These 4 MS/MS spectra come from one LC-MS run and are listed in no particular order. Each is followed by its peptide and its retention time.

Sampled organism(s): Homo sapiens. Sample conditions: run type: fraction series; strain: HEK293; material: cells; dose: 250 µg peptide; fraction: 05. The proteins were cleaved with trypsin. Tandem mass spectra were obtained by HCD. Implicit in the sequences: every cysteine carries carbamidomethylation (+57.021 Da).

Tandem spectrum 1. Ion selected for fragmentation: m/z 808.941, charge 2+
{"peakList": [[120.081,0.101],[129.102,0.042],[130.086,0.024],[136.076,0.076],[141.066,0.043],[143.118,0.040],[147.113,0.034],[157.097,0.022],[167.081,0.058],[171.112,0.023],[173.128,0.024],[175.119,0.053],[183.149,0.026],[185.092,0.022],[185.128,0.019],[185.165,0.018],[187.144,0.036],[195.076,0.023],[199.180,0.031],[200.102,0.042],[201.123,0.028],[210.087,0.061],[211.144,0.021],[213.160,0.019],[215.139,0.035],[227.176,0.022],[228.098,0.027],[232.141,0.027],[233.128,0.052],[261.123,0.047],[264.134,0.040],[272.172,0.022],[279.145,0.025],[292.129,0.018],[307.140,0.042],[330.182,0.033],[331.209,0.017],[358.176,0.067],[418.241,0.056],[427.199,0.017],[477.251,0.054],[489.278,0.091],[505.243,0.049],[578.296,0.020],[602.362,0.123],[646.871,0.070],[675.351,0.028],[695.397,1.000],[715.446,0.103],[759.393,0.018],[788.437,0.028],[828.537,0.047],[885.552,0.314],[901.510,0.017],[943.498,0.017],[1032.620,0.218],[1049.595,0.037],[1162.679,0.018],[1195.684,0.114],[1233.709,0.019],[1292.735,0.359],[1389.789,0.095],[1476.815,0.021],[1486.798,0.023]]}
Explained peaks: F immonium = 120.081, VG-CO internal = 129.102, Y immonium = 136.076, b1 = 141.066, GL-CO internal = 143.118, VG internal = 157.097, SP-H2O internal = 167.081, GL internal = 171.112, y1 = 175.119, SP internal = 185.092, LA internal = 185.128, LL-CO internal = 199.180, a2 = 200.102, b2-H2O = 210.087, LL internal = 227.176, b2 = 228.098, y2 = 232.141, PY-CO internal = 233.128, PY internal = 261.123, b3-H2O = 307.140, y3 = 331.209, PPY internal = 358.176, y4 = 418.241, y5 = 489.278, PPYF internal = 505.243, PYFGL internal = 578.296, y6 = 602.362, y12^2 = 646.871, PPYFGL internal = 675.351, y13^2 = 695.397, y7 = 715.446, y8 = 828.537, y9 = 885.552, y10 = 1032.620, y11 = 1195.684, y12 = 1292.735, y13 = 1389.789, y14 = 1476.815
Best candidate: (carb)-PSPPYFGLLLASVGR (very high, 99%)
Eluted at 207.5 min

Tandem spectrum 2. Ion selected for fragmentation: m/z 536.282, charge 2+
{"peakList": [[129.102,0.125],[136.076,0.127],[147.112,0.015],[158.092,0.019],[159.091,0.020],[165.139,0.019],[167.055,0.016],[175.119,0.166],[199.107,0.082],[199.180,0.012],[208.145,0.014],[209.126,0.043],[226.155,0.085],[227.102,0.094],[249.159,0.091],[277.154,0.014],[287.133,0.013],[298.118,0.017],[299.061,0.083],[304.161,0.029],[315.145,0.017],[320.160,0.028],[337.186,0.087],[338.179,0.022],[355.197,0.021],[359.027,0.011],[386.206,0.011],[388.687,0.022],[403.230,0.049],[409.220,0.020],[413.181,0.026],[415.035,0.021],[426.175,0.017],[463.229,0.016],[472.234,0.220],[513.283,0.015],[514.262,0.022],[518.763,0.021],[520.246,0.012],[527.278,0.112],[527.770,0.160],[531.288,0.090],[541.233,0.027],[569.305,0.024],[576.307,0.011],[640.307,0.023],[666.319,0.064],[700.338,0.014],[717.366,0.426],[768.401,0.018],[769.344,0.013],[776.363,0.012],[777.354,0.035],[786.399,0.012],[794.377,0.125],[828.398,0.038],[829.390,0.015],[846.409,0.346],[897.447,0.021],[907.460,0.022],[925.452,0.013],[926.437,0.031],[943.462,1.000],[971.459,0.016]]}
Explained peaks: y1-NH3 = 158.092, W immonium = 159.091, y1 = 175.119, PE-CO internal = 199.107, b2-H2O = 208.145, b2-NH3 = 209.126, b2 = 226.155, PE internal = 227.102, y2-NH3 = 287.133, y2 = 304.161, WQ internal = 315.145, b3-H2O = 337.186, b3 = 355.197, y3-NH3 = 386.206, y3 = 403.230, PEW internal = 413.181, y7-H2O^2 = 463.229, y7^2 = 472.234, y4-NH3 = 514.262, p-H2O^2 = 527.278, p-NH3^2 = 527.770, y4 = 531.288, PEWQV internal = 640.307, y5-NH3 = 700.338, y5 = 717.366, b6 = 768.401, y6-H2O = 828.398, y6-NH3 = 829.390, y6 = 846.409, b7 = 897.447, y7-H2O = 925.452, y7-NH3 = 926.437, y7 = 943.462
Best candidate: KPEWQVER (very high, 99%)
Eluted at 44.6 min

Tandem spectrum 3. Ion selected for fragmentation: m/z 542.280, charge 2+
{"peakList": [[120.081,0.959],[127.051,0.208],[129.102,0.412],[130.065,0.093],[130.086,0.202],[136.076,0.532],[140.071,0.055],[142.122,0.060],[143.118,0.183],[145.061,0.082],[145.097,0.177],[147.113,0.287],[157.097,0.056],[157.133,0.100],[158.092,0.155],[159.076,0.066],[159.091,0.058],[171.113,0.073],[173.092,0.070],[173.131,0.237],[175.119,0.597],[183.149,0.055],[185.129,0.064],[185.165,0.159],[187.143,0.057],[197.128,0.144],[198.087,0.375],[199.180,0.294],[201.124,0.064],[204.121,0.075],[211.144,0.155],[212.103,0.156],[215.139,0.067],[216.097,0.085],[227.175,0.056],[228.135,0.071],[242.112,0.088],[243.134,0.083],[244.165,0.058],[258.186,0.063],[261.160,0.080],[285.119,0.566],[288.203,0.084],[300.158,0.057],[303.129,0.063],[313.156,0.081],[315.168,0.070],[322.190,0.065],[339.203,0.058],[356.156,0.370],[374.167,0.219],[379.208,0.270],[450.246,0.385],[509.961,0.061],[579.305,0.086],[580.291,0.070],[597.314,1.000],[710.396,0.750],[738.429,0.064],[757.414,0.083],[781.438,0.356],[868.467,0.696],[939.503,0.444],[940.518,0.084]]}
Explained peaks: F immonium = 120.081, b1 = 145.061, AL-CO internal = 157.133, y1-NH3 = 158.092, AS internal = 159.076, y1 = 175.119, AL internal = 185.129, b2-H2O = 198.087, b2 = 216.097, LF internal = 261.160, b3-H2O = 285.119, b3 = 303.129, y2 = 322.190, b4-H2O = 356.156, b4 = 374.167, y3 = 379.208, y4 = 450.246, y5-NH3 = 580.291, y5 = 597.314, y6 = 710.396, y7 = 781.438, y8 = 868.467, y9 = 939.503
Best candidate: (carb)-TASALFAGFR (very high, 99%)
Eluted at 166.5 min

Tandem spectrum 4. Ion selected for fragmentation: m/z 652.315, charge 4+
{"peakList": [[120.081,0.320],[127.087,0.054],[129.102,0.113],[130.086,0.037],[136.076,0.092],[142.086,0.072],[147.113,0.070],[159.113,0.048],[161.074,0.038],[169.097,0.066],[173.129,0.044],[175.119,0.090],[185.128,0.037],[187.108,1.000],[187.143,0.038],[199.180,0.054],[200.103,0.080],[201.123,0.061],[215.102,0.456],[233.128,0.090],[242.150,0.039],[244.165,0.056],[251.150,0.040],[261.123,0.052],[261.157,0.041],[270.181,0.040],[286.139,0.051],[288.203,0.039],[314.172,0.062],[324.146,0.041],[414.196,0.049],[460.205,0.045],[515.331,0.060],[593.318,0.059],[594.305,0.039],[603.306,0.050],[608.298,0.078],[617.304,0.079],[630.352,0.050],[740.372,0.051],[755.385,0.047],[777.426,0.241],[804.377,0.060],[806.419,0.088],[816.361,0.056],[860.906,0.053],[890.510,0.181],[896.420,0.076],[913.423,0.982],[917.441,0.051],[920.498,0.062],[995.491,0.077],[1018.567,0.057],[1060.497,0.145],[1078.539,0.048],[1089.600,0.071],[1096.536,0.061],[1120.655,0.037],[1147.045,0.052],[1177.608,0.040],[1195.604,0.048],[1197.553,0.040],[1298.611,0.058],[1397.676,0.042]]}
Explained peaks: F immonium = 120.081, Y immonium = 136.076, VT-CO internal = 173.129, y1 = 175.119, a2 = 187.108, VT internal = 201.123, b2 = 215.102, PY-CO internal = 233.128, LH internal = 251.150, PY internal = 261.123, b3 = 314.172, HW internal = 324.146, y6 = 816.361, y13^2 = 860.906, y7 = 913.423, y14^2 = 917.441, y8 = 1060.497, y19^2 = 1147.045, y9 = 1197.553, y10 = 1298.611, y11 = 1397.676
Best candidate: DVVSGSEVLHWVTHFPYPMYSR (very high, 99%)
Eluted at 195.3 min